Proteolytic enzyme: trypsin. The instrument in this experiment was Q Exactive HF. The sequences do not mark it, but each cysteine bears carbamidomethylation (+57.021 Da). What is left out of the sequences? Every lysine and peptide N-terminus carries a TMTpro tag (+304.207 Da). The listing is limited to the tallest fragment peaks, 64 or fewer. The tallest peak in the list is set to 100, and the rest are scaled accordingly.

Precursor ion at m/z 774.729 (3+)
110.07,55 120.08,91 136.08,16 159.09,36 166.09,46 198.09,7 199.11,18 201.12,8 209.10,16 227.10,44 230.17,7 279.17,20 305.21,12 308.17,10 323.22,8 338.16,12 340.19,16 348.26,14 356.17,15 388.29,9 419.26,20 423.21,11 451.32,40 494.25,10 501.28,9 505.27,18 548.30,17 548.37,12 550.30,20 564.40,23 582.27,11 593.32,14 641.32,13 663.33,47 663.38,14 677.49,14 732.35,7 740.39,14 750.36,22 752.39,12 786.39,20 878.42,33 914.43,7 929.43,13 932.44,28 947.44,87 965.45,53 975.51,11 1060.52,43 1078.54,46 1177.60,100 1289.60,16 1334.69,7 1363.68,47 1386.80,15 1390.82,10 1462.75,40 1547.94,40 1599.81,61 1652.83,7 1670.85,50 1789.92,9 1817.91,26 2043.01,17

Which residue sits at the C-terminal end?
Phenylalanine, i.e. F.

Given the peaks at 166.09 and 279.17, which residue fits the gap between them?
Subtraction gives 113.08, which matches the residue mass of leucine or isoleucine (L/I) (113.08).

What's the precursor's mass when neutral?
In daltons, 2321.165, from (m/z − 1.00728) × 3.

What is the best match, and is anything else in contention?
NEDSQSIVWVHAFPELF 0.99

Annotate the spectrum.
imm. H at 110.07 | imm. F at 120.08 | imm. W at 159.09 | y1 at 166.09 | int. PE-CO at 199.11 | int. SI at 201.12 | int. HA at 209.10 | int. PE at 227.10 | y2 at 279.17 | cleaved tag at 305.21 | int. VHA at 308.17 | int. PEL at 340.19 | int. HAF at 356.17 | b1 at 419.26 | int. WVH at 423.21 | int. WVHA at 494.25 | y4 at 505.27 | b2 at 548.30 | b3 at 663.33 | b4-H2O at 732.35 | b4 at 750.36 | b5 at 878.42 | b6-H2O at 947.44 | b6 at 965.45 | b7-H2O at 1060.52 | b7 at 1078.54 | b8 at 1177.60 | b9 at 1363.68 | b10 at 1462.75 | b11 at 1599.81 | b12-H2O at 1652.83 | b12 at 1670.85 | a13 at 1789.92 | b13 at 1817.91

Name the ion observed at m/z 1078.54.
The ion at m/z 1078.54 is b7, corresponding to the first 7 residues (NEDSQSI), charge 1+.

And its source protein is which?
Ataxin-10 (Atxn10, Q9ER24), residues 146 to 162.

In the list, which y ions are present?
y1, y2 and y4.

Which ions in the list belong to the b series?
b1, b2, b3, b4, b5, b6, b7, b8, b9, b10, b11, b12 and b13.